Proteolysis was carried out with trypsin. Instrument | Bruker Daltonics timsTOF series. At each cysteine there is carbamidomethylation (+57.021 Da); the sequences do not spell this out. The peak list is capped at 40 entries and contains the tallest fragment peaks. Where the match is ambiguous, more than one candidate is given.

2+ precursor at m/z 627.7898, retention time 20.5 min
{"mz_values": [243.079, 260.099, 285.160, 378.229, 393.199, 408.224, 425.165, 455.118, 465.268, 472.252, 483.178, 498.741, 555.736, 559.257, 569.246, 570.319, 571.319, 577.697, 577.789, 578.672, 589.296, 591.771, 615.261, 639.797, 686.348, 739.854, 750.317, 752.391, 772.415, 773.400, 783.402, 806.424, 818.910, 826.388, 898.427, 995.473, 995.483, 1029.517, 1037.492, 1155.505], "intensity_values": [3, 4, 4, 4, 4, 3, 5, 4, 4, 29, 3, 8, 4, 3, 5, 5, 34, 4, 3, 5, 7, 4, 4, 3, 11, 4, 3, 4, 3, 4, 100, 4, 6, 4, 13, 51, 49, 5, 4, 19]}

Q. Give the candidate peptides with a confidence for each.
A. VCPDPDVPEAR, secure

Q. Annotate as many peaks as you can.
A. 425.17 [internal-PDPD]; 472.25 [y4]; 569.25 [b5]; 571.32 [y5]; 686.35 [y6]; 783.40 [y7]; 898.43 [y8]; 995.48 [y9]; 1155.51 [y10]

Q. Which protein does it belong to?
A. Biosynthetic arginine decarboxylase (speA, Q8XCX9, Escherichia coli), residues 59 to 69.

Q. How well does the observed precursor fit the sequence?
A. The calculated value is m/z 627.7928, and the resulting error is -4.8 ppm.

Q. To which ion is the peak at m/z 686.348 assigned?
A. You are looking at y6 at m/z 686.348, which corresponds to the last 6 residues (DVPEAR), charge 1+.

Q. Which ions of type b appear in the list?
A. b5.